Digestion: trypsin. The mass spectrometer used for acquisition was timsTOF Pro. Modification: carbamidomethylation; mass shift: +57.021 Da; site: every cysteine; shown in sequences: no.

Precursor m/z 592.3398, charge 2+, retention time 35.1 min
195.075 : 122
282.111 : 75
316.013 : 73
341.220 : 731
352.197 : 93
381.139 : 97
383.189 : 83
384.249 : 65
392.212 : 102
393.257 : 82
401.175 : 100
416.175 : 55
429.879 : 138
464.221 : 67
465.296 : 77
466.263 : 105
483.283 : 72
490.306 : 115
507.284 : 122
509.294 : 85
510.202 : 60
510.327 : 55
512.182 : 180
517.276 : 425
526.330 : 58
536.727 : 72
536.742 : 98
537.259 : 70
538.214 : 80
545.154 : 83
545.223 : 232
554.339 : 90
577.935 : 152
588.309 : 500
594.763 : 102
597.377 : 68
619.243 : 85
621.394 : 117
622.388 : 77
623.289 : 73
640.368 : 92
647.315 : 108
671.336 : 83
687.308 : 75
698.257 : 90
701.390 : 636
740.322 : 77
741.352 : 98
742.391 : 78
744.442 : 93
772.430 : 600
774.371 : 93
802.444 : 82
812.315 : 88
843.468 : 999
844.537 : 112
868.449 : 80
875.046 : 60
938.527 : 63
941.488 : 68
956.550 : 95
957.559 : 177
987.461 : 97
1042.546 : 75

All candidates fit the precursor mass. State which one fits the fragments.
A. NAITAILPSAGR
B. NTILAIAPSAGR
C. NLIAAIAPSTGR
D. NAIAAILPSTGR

NLIAAIAPSTGR, labeled C.

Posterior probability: 99%
Annotation: 517.276 (y5) | 588.309 (y6) | 701.390 (y7) | 772.430 (y8) | 843.468 (y9) | 956.550 (y10) | 341.220 (b3) | 483.283 (b5) | 938.527 (y10-H2O) | 466.263 (b5-NH3)